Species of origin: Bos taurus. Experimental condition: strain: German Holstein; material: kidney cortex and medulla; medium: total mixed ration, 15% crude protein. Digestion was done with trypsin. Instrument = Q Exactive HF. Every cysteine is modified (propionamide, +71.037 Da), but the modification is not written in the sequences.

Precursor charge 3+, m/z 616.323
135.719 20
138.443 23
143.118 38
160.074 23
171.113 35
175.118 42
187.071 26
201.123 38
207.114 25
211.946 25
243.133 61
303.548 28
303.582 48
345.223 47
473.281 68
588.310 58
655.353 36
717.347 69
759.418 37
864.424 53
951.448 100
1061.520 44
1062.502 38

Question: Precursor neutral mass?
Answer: The calculation (m/z − 1.00728) × 3 returns 1845.947 Da.

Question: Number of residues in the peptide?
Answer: Length: 16 residues.

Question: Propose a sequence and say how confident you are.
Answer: EGILELLQSFEDQGLR, probability 0.99

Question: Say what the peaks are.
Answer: y8 at 951.448, y6 at 717.347, y4 at 473.281, int(LE) at 243.133, y5 at 588.310, y7 at 864.424, y3 at 345.223, y1 at 175.118, int(GI-28) at 143.118, int(GI) at 171.113, b2 at 187.071

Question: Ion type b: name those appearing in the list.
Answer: b2.